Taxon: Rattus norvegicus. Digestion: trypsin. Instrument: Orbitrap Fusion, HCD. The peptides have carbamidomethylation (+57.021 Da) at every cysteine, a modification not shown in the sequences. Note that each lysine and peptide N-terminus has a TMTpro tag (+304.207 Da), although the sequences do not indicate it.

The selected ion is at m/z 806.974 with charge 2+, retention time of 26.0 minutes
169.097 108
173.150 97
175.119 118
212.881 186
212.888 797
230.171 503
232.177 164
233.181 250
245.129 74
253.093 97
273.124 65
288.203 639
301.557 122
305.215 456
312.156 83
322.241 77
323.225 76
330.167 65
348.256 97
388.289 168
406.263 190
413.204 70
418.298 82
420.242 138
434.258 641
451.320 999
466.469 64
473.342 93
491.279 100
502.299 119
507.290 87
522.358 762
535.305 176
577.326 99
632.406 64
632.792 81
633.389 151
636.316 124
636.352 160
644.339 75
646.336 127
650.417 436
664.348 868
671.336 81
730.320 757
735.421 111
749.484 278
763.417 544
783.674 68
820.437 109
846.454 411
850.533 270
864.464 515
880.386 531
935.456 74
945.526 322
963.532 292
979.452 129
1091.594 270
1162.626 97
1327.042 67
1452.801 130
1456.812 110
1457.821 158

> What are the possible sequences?
ETEVTVQAK
Est. probability: 99%

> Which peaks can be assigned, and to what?
451.320 = y1, 522.358 = y2, 650.417 = y3, 749.484 = y4, 850.533 = y5, 434.258 = b1, 535.305 = b2, 664.348 = b3, 763.417 = b4, 864.464 = b5, 963.532 = b6, 1091.594 = b7, 1162.626 = b8, 632.406 = y3-H2O, 633.389 = y3-NH3, 646.336 = b3-H2O, 846.454 = b5-H2O, 945.526 = b6-H2O, 406.263 = a1, 636.352 = a3, 735.421 = a4, 312.156 = internal-TEV-H2O, 330.167 = internal-TEV, 305.215 = tag ion